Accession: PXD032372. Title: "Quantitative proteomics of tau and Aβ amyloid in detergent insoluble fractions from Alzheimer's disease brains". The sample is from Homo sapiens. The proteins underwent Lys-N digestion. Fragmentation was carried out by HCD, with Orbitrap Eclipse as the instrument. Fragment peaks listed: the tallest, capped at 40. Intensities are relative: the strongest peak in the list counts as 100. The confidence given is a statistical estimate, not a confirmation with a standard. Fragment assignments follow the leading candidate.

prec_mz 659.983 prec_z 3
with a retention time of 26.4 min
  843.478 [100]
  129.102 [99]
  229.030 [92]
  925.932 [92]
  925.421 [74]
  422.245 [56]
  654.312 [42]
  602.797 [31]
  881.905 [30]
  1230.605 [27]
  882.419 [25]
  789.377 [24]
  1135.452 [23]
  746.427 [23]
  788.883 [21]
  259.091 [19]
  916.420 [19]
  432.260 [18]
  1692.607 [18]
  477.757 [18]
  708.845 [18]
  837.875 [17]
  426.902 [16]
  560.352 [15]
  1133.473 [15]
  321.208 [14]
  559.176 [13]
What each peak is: [(432.26, "y3 +REK"), (560.35, "y4 +K"), (746.43, "y5 +W"), (843.48, "y6 +P"), (422.25, "y6++"), (1230.61, "y9 +EEE"), (788.88, "y12++ +C[Carbamidomethyl]SV"), (881.91, "y14++ +AD"), (925.42, "y15++ +S"), (1135.45, "b10"), (916.42, "b15++"), (129.10, "y1-H2O"), (477.76, "y7-H2O++"), (837.88, "y13-NH3++"), (654.31, "precursor-NH3+++"), (259.09, "internal-EE")]
Peptide call: KSADC[Carbamidomethyl]SVEEEPWKREK (99%)
Explained intensity: 63%; Protein match: Excitatory amino acid transporter 2 (SLC1A2, P43004); Position in protein: 559-574; Precursor neutral mass: 1976.927 Da; Order taken from the database: A3-D4, C5-V7, R14-E15